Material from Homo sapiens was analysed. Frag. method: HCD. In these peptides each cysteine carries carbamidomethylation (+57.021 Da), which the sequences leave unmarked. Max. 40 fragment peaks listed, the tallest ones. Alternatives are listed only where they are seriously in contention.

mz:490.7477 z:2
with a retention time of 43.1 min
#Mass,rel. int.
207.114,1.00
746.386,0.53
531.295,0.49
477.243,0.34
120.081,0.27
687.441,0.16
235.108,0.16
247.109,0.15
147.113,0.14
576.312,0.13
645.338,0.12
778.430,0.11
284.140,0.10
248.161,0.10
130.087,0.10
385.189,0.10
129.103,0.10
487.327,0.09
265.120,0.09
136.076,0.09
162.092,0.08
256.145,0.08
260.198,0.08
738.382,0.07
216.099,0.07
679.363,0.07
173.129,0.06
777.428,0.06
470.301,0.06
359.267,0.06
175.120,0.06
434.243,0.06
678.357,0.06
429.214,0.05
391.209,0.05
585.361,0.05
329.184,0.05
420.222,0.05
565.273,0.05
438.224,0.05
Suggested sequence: SFTNPWTK
Match confidence: secure
Other possibilities: none
PTMs: none; Formula: C46H65N11O13; Monoisotopic mass: 979.4763 Da; Explained intensity: 62%; Cleavages seen: 6 of 7; Taxon: Homo sapiens; Precursor neutral mass: 979.481 Da; Order not fixed by the main ion series: S1-F2
Peak assignments: 147.113 [y1 +K]; 248.161 [y2 +T]; 434.243 [y3 +W]; 531.295 [y4 +P]; 645.338 [y5 +N]; 746.386 [y6 +T]; 235.108 [b2 +SF]; 129.103 [y1-H2O]; 130.087 [y1-NH3]; 438.224 [y7-H2O^2]; 207.114 [a2]; 216.099 [internal TN]; 256.145 [internal PW-CO]; 284.140 [internal PW]; 385.189 [internal PWT]; 120.081 [F immonium]